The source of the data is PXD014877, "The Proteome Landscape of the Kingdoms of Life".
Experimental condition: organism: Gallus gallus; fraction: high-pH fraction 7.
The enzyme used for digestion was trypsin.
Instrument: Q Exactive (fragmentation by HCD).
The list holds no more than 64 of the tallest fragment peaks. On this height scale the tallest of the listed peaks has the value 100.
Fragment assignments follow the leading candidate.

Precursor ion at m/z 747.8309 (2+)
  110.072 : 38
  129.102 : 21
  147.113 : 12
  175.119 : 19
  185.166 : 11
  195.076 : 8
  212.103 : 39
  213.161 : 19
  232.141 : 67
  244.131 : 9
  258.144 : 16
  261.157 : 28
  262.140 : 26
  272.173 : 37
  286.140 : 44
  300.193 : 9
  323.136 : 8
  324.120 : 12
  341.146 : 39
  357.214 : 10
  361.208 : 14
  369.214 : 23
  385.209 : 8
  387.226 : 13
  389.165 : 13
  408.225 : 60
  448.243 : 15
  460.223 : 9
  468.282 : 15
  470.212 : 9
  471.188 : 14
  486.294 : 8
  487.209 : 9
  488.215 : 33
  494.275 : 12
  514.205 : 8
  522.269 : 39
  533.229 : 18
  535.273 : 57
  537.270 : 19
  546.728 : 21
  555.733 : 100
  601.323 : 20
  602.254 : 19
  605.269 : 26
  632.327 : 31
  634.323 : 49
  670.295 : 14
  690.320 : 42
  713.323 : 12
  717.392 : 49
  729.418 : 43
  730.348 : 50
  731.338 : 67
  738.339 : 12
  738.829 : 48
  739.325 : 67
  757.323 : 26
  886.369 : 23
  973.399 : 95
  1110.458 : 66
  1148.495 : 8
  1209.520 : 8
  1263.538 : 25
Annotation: y(10) 2+ 555.733 | y(9) 973.399 | y(2) 232.141 | p-NH3 2+ 739.325 | y(10) 1110.458 | p-H2O 2+ 738.829 | b(3) 286.140 | y(13) 2+ 690.320 | b(5) 522.269 | imm H 110.072 | y(11) 2+ 605.269 | y(7) 757.323 | b(12) 1263.538 | y(8) 886.369 | y(10)-H2O 2+ 546.728 | int(LV) 213.161 | y(1) 175.119 | y(5) 533.229 | a(3) 258.144 | y(6) 670.295 | a(5) 494.275 | b(7) 738.339 | int(LV-CO) 185.166 | a(4) 357.214 | y(9) 2+ 487.209 | b(4) 385.209 | y(11) 1209.520 | b(11) 1148.495
Top candidate: N(deam)GLVHSESHGEDGR - 99%
Calculated mass: 1493.6495 Da | Mass error: -1.5 ppm | Explained intensity: 50% | Measured neutral mass: 1493.647 Da | Order not fixed by the main ion series: G2-L3, G10-E11